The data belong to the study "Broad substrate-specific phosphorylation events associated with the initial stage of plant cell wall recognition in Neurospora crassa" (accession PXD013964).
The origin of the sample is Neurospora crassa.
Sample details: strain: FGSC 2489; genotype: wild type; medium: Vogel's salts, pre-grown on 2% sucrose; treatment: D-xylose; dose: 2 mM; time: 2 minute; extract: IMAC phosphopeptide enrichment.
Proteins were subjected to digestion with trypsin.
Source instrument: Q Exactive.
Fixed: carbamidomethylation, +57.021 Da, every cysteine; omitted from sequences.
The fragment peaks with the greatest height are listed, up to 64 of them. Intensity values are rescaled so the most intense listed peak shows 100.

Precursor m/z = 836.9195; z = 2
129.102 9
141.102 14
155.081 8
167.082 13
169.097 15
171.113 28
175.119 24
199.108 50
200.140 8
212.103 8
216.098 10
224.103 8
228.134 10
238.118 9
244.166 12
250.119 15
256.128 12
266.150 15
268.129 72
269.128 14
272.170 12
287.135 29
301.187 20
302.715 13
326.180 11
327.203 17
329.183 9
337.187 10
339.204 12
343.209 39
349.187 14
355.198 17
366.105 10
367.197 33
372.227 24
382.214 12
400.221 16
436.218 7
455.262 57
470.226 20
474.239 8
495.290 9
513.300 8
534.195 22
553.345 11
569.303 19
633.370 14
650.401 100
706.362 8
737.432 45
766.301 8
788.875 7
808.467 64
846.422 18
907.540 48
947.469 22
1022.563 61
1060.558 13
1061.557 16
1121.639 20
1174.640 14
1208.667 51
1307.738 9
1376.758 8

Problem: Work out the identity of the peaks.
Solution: 175.119 [y(1)], 343.209 [y(3)], 553.345 [y(5)], 650.401 [y(6)], 737.432 [y(7)], 808.467 [y(8)], 907.540 [y(9)], 1022.563 [y(10)], 1121.639 [y(11)], 1208.667 [y(12)], 1307.738 [y(13)], 199.108 [b(2)], 366.105 [b(3)], 766.301 [b(7)], 326.180 [y(3)-NH3], 633.370 [y(6)-NH3], 1376.758 [y(14)-H3PO4], 268.129 [b(3)-H3PO4], 367.197 [b(4)-H3PO4], 534.195 [b(5)-H2O], 171.113 [a(2)], 141.102 [int PA-CO], 169.097 [int PA], 238.118 [int ASP-H2O], 256.128 [int ASP], 355.198 [int VASP]

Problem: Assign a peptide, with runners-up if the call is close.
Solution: TPS[Phospho]VSVDVASPPLPAR - good

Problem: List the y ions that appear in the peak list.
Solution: y1, y3, y5, y6, y7, y8, y9, y10, y11, y12 and y13.

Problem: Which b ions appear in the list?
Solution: b2, b3 and b7.

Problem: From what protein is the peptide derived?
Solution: Actin cytoskeleton-regulatory complex protein SLA1 (NCU02978, V5IRG8), residues 149 to 164.

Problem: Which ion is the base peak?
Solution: Peak at m/z 650.401, assigned y(6): the last 6 residues (PPLPAR), charge 1+.